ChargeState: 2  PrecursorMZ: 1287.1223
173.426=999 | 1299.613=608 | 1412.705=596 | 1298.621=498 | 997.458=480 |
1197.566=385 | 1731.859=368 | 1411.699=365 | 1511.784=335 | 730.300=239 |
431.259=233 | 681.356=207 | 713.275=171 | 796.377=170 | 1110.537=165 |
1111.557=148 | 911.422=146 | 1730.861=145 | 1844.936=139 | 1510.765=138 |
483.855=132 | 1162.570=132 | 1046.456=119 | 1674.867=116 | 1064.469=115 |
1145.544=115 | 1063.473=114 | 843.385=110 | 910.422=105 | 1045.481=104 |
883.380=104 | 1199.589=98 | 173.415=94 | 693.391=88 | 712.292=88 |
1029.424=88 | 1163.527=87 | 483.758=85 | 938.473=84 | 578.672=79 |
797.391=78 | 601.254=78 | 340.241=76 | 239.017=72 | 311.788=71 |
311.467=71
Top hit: AVDGSGNELGYVITSLSNDSYGGAVK [99%]
Modified residues: none | Monoisotopic mass: 2572.2293 Da | Matched intensity: 51% | Cleavages seen: 13 of 25 | Taxon: Enterocloster citroniae | Observed mass: 2572.230 Da
Annotation:
- y14 isotope, 1412.705
- y13, 1298.621
- y10, 997.458
- y12, 1197.566
- y14, 1411.699
- b8, 730.300
- y5, 431.259
- y7, 681.356
- b8-NH3, 713.275
- y8, 796.377
- y11, 1110.537
- y17, 1730.861
- y15, 1510.765
- b11-NH3, 1046.456
- b11 isotope, 1064.469
- b11, 1063.473
- b9, 843.385
- y9, 910.422
- b10-NH3, 883.380
- b8-H2O, 712.292
- b7, 601.254

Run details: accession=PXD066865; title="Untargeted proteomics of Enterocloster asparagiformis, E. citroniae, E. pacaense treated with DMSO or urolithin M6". Experimental condition: material: cell lysate; treatment: vehicle (DMSO); time: 4 h. The protein sample was treated with trypsin for digestion. Instrument used: Orbitrap Fusion.